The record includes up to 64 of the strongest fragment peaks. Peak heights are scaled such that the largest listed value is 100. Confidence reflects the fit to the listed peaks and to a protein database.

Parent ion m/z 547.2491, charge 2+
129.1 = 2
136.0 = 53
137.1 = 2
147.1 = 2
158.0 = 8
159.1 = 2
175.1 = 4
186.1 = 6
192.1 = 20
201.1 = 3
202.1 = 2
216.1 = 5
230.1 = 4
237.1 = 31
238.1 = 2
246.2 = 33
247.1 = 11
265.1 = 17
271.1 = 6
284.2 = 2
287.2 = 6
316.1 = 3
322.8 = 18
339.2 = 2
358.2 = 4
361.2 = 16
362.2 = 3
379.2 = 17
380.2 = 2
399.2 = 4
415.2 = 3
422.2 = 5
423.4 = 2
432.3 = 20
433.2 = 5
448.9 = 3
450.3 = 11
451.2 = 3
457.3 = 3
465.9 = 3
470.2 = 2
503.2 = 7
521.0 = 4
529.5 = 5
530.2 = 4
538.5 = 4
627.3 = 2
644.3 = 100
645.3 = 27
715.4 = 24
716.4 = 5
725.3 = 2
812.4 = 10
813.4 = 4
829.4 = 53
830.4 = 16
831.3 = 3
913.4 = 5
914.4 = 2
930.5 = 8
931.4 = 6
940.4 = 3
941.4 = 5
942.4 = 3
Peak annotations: 175.1 [y1 +R] | 246.2 [y2 +A] | 432.3 [y4 +AD] | 644.3 [y6 +PD] | 322.8 [y6(2+)] | 715.4 [y7 +A] | 358.2 [y7(2+)] | 829.4 [y8 +N] | 930.5 [y9 +T] | 465.9 [y9(2+)] | 265.1 [b2 +YT] | 379.2 [b3 +N] | 450.3 [b4 +A] | 158.0 [y1-NH3] | 627.3 [y6-NH3] | 812.4 [y8-NH3] | 913.4 [y9-NH3] | 237.1 [a2] | 422.2 [a4] | 361.2 [b3-H2O or y3] | 380.2 [b3 M+1] | 451.2 [b4 M+1] | 813.4 [y8-NH3 M+1] | 914.4 [y9-NH3 M+1] | 931.4 [y9 M+1]
Plausible peptides: {"YTNAPDADAR": 0.99}
Modified residues: none; Molecular formula: C45H68N14O18; Theoretical neutral mass: 1092.4836 Da; Precursor mass error: +0.0 ppm; Explained intensity: 62%; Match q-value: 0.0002; Protein: Endoglucanase F (celCCF, P37698); Residues: 254-263; Species: Ruminiclostridium cellulolyticum; Observed mass: 1092.484 Da; Order taken from the database: P5-D6, A7-D8

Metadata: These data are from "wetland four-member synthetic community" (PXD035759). Recorded for this sample: organism: Ruminiclostridium cellulolyticum + Desulfovibrio vulgaris + Methanospirillum hungatei + Methanosaeta concilii; strain: H10 + Hildenborough + JF-1 + GP6; material: cells (quad-culture cell pellet); medium: modified VM medium with 10 g/L cellulose. The enzyme used for digestion was trypsin. These are HCD spectra acquired on LTQ Orbitrap Elite. MS2 resolution: low (0.5 m/z tolerance).